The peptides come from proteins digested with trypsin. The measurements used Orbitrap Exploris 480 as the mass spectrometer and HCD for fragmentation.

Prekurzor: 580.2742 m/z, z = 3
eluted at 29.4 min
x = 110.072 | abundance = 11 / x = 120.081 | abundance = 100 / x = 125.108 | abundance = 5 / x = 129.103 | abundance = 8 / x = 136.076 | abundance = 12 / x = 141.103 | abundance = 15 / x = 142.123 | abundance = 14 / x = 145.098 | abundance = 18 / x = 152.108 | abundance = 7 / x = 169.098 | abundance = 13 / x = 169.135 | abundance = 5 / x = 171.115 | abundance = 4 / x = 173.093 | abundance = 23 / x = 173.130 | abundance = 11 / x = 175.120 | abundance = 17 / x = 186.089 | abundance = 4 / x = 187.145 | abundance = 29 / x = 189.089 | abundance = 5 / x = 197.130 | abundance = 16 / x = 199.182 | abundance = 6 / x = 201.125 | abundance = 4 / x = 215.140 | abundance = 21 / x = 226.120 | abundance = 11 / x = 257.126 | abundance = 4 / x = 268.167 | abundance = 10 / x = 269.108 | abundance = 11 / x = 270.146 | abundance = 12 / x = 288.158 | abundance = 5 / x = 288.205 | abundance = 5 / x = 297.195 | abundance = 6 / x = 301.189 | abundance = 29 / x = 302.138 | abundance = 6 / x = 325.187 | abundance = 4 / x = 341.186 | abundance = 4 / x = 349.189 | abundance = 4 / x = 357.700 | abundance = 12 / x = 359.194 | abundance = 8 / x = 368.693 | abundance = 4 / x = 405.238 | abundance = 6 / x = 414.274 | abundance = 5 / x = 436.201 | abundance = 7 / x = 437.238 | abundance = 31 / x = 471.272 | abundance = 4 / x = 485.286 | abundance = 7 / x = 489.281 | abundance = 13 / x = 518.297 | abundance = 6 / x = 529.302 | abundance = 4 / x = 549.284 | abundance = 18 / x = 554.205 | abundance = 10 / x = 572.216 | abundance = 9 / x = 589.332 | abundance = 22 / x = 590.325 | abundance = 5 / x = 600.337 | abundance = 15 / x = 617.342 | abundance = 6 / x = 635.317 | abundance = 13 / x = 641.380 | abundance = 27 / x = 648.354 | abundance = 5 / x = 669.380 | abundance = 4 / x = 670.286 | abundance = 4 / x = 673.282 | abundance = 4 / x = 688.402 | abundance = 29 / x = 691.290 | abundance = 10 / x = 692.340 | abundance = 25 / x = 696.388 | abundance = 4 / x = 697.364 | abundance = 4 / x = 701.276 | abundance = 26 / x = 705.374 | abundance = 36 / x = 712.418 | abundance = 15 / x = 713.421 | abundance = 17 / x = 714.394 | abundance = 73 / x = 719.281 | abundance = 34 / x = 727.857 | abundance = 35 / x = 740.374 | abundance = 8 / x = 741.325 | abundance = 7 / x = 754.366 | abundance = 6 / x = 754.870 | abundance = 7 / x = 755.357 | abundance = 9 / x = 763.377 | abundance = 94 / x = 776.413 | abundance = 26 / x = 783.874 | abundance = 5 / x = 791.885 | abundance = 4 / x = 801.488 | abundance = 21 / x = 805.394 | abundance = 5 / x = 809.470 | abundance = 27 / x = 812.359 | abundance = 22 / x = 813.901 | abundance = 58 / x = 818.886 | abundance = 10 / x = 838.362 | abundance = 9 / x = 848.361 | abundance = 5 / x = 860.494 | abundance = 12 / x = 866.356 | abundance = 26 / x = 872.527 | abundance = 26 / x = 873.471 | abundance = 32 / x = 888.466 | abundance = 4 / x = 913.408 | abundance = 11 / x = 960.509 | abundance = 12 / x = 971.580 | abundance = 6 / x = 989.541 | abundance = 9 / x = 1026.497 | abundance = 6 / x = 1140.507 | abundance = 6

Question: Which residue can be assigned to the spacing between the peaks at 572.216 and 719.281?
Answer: The residue mass of phenylalanine (F) is 147.068, which matches the gap of 147.065.

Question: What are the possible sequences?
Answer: HMESSFFPAGVIM(+15.99)NR (high)

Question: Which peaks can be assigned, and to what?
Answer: 110.07 is Imm-H, 120.08 is Imm-F, 175.12 is y1, 226.12 is internal PAG, 269.11 is b2, 325.19 is internal PAGV, 405.24 is y8-CH4SO++, 436.20 is y3, 437.24 is y8++, 485.29 is y4-CH4SO, 549.28 is y4, 554.21 is b5-H2O, 572.22 is b5, 641.38 is y6-CH4SO, 648.35 is y5, 691.29 is a6, 701.28 is b6-H2O, 705.37 is y6, 712.42 is y7-CH4SO, 719.28 is b6, 776.41 is y7, 809.47 is y8-CH4SO, 838.36 is a7, 866.36 is b7, 873.47 is y8